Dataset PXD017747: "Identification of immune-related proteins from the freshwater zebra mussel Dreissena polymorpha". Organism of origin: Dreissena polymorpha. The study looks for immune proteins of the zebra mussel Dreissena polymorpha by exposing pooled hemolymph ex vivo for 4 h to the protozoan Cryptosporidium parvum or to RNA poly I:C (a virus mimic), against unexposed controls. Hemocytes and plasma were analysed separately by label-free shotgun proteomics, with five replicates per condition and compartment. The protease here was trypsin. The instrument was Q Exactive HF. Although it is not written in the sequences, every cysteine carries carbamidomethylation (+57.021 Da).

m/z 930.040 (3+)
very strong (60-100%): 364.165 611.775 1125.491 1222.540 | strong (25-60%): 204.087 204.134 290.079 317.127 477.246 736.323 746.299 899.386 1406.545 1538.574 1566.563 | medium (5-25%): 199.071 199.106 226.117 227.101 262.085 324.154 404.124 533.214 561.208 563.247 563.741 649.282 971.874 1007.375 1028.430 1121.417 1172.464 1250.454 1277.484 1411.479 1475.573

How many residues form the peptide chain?
The peptide is 24 residues long.

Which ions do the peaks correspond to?
199.11	internal PE-CO
204.13	y2
227.10	internal PE
262.09	internal CE-CO
290.08	internal CE
317.13	b3
324.15	internal PPE
364.17	y3
404.12	internal CEN
477.25	y4
561.21	internal CRDE
563.25	y10 2+
611.78	y11 2+
736.32	y7
899.39	y8
971.87	y16 2+
1028.43	y9
1125.49	y10
1222.54	y11
1277.48	b11
1406.55	b12
1538.57	a13
1566.56	b13

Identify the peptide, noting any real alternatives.
GVCENSAQCRDECPPEYSGDICGK
ID confidence: 99%